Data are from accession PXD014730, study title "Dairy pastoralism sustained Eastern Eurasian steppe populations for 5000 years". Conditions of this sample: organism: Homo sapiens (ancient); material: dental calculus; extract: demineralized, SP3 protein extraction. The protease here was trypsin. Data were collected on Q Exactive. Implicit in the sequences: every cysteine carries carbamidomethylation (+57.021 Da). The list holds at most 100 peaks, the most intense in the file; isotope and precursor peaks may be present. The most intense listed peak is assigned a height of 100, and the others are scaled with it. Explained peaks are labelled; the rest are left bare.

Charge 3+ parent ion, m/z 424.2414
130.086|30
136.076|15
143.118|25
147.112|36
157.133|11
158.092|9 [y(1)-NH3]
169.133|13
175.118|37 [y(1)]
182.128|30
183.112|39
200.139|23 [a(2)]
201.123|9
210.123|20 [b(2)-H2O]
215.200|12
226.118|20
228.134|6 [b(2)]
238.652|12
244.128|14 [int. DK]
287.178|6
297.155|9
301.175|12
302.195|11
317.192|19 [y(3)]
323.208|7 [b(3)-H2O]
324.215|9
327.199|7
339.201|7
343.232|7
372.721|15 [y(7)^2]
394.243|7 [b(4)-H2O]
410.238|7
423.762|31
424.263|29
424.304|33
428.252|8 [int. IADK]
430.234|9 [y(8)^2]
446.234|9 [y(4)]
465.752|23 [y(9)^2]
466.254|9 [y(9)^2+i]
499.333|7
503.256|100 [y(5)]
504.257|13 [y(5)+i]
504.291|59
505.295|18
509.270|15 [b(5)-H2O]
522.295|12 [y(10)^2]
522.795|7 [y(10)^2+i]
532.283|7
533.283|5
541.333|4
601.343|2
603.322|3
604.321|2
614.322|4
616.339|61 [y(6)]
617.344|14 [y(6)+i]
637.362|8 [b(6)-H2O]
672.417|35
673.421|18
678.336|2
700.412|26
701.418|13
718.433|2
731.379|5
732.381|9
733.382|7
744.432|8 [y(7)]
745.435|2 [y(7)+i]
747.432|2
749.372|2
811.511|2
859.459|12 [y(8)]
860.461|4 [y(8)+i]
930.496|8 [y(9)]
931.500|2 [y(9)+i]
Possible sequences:
1. QVIADKLGEAAR - 99%
Chemical formula: C54H95N17O18
Calculated mass: 1269.7041 Da
Precursor error: -1.4 ppm
Backbone bonds with an ion: 9 of 11
Order not fixed by the main ion series: Q1-V2